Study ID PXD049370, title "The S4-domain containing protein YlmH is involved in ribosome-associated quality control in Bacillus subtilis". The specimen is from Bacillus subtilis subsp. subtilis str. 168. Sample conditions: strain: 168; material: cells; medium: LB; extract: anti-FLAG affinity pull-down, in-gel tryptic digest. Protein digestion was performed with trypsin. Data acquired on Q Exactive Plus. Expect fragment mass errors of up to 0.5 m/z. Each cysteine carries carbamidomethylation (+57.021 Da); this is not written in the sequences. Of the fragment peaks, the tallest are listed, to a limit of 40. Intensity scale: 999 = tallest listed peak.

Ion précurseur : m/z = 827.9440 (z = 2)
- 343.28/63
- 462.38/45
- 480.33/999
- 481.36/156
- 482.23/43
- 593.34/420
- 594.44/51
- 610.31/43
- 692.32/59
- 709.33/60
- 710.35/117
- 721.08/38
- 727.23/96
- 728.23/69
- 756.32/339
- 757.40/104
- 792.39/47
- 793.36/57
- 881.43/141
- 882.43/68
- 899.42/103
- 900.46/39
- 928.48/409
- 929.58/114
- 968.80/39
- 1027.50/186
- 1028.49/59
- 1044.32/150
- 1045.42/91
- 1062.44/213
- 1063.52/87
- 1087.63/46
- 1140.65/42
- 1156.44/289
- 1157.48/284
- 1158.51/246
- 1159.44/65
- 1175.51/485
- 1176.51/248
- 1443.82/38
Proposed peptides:
#1 LTNGIEVTAYIPGIGH, probability 0.90
Formula: C75H119N19O23
Calculated monoisotopic mass: 1653.8726 Da
Error: +0.5 ppm
Share of listed intensity explained: 80%
Backbone bonds with an ion: 7 of 15
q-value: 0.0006
Protein's organism: Bacillus subtilis
Neutral mass: 1653.873 Da
Termini: one end was not made by the enzyme
Order not fixed by the main ion series: L1-T2, N3-I5, T8-A9, P12-H16
Peak annotations:
480.33 → y5
593.34 → y6
756.32 → y7
928.48 → y9
1027.50 → y10
1156.44 → y11
721.08 → y14++
727.23 → b7
899.42 → b9
1062.44 → b10
1175.51 → b11
462.38 → y5-H2O
610.31 → b6-H2O
709.33 → b7-H2O
710.35 → b7-NH3
881.43 → b9-H2O
1044.32 → b10-H2O
481.36 → y5 isotope
594.44 → y6 isotope
757.40 → y7 isotope
900.46 → b9 isotope
929.58 → y9 isotope
1028.49 → y10 isotope
1063.52 → b10 isotope
1176.51 → b11 isotope